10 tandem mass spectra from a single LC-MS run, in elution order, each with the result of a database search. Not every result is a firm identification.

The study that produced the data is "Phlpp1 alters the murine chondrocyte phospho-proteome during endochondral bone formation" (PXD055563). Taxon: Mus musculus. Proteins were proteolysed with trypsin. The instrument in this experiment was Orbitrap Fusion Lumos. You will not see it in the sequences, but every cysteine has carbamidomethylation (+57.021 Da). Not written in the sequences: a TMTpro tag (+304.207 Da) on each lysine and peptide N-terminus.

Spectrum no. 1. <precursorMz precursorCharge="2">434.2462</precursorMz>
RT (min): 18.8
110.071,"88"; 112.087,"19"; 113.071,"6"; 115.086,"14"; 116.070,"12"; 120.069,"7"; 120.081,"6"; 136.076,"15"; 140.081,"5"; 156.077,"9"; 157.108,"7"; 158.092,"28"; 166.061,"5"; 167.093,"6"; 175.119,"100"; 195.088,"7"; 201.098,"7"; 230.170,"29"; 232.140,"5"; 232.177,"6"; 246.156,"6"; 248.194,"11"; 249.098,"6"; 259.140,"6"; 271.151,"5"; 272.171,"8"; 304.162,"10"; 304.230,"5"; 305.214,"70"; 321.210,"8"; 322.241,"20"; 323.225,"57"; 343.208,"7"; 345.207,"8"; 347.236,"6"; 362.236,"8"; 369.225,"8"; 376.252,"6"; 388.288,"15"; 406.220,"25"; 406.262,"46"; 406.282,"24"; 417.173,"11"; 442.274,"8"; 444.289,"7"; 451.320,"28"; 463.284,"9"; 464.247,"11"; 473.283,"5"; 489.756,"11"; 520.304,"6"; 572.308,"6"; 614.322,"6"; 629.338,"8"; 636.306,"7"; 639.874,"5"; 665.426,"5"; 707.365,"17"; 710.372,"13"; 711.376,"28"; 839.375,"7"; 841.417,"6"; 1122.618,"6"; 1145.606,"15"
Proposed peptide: not identified

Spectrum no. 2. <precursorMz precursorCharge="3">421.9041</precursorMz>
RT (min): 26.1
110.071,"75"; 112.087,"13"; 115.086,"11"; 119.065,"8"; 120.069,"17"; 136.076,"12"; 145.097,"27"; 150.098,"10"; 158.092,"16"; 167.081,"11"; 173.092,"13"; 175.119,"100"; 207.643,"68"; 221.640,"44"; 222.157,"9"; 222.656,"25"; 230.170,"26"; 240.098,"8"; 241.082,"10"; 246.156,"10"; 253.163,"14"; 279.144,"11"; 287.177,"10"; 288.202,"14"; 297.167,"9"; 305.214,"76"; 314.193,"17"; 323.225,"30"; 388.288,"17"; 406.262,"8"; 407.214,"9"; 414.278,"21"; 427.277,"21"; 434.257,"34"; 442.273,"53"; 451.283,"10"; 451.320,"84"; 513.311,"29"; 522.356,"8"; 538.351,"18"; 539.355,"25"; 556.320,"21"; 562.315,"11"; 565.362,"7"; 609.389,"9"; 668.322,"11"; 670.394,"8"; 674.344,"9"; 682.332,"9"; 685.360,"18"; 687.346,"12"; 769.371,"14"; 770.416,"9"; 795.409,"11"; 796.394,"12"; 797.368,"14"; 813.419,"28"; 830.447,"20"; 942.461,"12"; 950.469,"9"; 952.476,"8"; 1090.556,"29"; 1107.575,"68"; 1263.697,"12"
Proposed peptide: EQEELRR, 85%
Precursor mass error: +0.1 ppm; Order not fixed by the main ion series: L5-R6
Peak labels: imm. R-NH3 = 112.09 | y1-NH3 = 158.09 | y1 = 175.12 | y3²⁺ = 222.66 | y4²⁺ = 287.18 | whole tag = 305.21 | y2-NH3 = 314.19 | a1 = 406.26 | y6-NH3²⁺ = 407.21 | y3-NH3 = 427.28 | b1 = 434.26 | y4-NH3 = 556.32 | b2 = 562.32 | y5-NH3 = 685.36 | y6-NH3 = 813.42 | y6 = 830.45 | prec = 1263.70

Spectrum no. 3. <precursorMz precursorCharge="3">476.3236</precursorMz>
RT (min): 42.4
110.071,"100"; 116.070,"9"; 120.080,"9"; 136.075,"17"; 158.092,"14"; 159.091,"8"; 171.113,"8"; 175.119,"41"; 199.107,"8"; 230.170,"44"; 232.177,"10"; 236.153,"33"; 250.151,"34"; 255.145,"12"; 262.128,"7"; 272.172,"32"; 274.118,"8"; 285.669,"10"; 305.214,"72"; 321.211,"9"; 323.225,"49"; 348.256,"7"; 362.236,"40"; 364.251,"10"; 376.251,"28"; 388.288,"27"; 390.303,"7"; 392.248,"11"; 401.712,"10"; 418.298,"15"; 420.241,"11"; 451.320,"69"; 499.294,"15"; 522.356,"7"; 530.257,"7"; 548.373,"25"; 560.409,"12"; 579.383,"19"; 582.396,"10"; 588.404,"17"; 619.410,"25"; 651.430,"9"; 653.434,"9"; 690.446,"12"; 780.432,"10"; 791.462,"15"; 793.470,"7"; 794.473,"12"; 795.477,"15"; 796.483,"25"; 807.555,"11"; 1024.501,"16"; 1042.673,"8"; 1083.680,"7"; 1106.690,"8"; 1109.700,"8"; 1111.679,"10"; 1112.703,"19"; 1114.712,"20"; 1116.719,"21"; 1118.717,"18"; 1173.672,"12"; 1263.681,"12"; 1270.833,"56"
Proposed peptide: unidentified

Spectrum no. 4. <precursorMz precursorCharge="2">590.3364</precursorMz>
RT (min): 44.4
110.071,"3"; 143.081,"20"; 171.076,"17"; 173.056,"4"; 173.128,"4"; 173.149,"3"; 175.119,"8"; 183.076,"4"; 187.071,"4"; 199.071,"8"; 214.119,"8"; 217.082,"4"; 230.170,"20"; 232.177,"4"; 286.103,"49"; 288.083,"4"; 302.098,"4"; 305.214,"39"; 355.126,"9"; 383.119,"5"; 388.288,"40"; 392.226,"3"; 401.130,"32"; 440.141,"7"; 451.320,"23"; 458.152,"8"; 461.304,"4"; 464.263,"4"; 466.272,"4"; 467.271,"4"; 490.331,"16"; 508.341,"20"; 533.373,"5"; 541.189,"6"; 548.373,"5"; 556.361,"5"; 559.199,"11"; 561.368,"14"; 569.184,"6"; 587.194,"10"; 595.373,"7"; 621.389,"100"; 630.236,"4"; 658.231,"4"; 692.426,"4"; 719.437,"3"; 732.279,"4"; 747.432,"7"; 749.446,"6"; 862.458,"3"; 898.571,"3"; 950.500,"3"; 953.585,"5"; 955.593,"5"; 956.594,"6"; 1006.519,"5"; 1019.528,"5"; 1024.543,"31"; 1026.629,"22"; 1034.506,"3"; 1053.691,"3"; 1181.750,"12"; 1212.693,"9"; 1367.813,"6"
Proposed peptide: no peptide assigned

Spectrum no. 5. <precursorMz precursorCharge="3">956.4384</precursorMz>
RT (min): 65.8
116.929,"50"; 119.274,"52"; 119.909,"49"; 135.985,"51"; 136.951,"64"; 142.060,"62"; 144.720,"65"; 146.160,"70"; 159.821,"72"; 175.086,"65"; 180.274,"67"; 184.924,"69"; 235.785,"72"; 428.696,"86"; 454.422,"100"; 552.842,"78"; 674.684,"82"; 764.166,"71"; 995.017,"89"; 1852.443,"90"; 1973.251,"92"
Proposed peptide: no reliable match

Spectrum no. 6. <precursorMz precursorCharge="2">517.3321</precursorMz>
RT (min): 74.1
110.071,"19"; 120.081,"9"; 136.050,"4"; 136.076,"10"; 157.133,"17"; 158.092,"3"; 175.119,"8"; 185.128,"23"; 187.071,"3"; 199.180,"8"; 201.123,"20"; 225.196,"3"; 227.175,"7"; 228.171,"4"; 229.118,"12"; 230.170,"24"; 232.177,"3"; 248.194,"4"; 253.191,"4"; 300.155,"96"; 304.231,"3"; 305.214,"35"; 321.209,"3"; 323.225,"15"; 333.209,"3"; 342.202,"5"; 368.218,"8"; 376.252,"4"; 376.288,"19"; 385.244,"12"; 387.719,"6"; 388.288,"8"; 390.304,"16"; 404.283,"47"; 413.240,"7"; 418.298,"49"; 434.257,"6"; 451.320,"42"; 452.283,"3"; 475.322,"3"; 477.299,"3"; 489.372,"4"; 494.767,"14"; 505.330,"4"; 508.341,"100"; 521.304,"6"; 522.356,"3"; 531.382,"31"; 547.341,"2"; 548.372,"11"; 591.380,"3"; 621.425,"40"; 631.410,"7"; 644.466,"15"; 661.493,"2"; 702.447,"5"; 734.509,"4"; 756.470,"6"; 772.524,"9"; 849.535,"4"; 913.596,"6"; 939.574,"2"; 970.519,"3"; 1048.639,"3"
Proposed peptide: not identified

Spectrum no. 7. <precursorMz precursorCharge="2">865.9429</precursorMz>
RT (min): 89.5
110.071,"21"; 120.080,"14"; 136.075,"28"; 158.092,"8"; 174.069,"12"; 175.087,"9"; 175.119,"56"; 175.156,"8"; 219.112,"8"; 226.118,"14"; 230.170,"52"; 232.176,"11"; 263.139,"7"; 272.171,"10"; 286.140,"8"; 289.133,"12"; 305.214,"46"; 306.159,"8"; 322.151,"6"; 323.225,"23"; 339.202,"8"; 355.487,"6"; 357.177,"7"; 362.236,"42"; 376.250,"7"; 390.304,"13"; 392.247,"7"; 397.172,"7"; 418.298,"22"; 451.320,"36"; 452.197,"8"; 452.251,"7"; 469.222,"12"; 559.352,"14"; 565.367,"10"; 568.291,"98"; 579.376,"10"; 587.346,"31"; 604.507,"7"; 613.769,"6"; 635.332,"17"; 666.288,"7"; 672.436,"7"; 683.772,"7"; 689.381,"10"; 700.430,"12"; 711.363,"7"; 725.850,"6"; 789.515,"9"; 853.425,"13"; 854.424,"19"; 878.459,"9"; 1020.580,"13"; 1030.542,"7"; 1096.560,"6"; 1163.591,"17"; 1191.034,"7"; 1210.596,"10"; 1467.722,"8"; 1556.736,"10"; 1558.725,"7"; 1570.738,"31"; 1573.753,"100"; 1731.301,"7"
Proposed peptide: not identified

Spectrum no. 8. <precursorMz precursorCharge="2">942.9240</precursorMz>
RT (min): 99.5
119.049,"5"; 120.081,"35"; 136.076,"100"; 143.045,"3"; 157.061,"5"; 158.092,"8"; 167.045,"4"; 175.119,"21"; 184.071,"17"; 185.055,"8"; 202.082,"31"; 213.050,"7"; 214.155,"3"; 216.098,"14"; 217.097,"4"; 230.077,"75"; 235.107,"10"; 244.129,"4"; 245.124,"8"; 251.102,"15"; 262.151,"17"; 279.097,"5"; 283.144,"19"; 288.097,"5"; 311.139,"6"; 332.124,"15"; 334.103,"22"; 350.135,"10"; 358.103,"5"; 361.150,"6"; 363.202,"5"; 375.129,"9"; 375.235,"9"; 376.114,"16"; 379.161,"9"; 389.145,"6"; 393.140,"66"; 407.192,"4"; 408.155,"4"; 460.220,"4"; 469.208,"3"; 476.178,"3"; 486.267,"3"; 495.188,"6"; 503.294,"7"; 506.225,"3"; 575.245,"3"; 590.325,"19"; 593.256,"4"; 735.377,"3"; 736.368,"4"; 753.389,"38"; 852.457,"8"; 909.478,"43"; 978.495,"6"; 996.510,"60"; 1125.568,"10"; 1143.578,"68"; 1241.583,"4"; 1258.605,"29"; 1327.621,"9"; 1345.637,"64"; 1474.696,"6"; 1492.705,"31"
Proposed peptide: no confident match

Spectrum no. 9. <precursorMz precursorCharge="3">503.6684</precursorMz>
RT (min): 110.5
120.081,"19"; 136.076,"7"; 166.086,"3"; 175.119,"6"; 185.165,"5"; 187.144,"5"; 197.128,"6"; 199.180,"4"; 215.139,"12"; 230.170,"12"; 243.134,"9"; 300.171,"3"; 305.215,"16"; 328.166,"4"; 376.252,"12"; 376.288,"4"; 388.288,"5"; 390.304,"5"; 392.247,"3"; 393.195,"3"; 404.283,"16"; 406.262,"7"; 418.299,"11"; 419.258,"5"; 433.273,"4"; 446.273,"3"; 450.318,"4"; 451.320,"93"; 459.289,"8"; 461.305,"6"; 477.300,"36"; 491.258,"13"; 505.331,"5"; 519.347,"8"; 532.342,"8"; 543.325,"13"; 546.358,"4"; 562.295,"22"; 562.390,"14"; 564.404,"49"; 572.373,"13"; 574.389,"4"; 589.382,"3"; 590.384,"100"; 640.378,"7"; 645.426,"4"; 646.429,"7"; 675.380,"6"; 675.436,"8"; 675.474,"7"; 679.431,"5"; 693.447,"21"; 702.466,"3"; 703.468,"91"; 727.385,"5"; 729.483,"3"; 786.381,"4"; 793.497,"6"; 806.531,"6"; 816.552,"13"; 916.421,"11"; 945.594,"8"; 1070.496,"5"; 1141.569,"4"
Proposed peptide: LIATLEIK, 80%
Peak labels: whole tag = 305.22 | a1 = 390.30 | b1 = 418.30 | y1 = 451.32 | y7²⁺ = 546.36 | y2 = 564.40 | y3-H2O = 675.44 | a4 = 675.47 | y3 = 693.45 | b4 = 703.47 | y4 = 806.53 | b5 = 816.55 | b6 = 945.59

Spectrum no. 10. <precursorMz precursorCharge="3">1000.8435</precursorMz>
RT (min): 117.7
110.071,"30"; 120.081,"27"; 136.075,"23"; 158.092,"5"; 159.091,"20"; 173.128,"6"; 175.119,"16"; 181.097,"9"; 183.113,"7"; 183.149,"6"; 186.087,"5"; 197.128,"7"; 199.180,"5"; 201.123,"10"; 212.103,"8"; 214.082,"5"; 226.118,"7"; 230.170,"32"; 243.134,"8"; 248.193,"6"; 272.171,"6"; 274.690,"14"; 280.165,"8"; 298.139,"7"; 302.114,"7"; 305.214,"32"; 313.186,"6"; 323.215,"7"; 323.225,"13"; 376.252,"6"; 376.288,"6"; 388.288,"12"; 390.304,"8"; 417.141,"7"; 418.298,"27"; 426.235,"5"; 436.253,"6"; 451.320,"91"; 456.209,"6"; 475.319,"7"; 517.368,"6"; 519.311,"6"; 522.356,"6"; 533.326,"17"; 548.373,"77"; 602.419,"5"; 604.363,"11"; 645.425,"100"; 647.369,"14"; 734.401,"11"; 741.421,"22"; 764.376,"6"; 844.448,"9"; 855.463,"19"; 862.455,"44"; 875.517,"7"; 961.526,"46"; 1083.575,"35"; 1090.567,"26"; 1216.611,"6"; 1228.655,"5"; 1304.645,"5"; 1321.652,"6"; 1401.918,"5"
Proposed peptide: unassigned